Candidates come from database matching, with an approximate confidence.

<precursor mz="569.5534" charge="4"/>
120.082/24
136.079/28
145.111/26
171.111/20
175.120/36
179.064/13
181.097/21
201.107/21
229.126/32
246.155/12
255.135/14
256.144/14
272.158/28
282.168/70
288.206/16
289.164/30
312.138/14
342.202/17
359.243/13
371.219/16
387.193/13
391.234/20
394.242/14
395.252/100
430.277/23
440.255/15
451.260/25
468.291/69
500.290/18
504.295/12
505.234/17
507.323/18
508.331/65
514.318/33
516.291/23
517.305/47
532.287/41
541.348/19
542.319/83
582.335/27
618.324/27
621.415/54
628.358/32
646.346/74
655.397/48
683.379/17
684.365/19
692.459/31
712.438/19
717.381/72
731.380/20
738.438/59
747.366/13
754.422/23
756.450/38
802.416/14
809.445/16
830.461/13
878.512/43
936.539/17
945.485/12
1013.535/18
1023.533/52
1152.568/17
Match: (itraq4)-HLFITPTMLGTTATNPM(ox)LR (prob. 55%); else (itraq4)-HLFITPTM(ox)LGTTATNPMLR (prob. 40%)
The fragments leave the site open.
Measured neutral mass: 2274.184 Da
Marked peaks (best match): b2 at 395.252, b3 at 542.319, y5 at 646.346, b1 at 282.168, y4-CH4SO at 468.291, b5-H2O at 738.438, b4 at 655.397, y4 at 532.287, b5 at 756.450, y1 at 175.120, a3 at 514.318, b10 2+ at 628.358, y5-CH4SO at 582.335, tag ion at 145.111, imm F at 120.082, y7-CH4SO at 754.422, y10-CH4SO at 1013.535, y6-CH4SO at 683.379, b7-H2O at 936.539, y2 at 288.206

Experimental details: This sample is of Acidithiobacillus ferrooxidans ATCC 53993 origin. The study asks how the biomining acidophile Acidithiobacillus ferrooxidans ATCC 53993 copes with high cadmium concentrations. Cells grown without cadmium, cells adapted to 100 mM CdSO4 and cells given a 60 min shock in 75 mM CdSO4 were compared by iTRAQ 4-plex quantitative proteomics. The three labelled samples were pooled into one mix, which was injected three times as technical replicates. Recorded for this sample: strain: ATCC 53993; material: cells; itraq mix: control (114), adapted to 100 mM CdSO4 (115), 60 min shock in 75 mM CdSO4 (116). The digestion used trypsin. MS/MS acquired on TripleTOF 5600.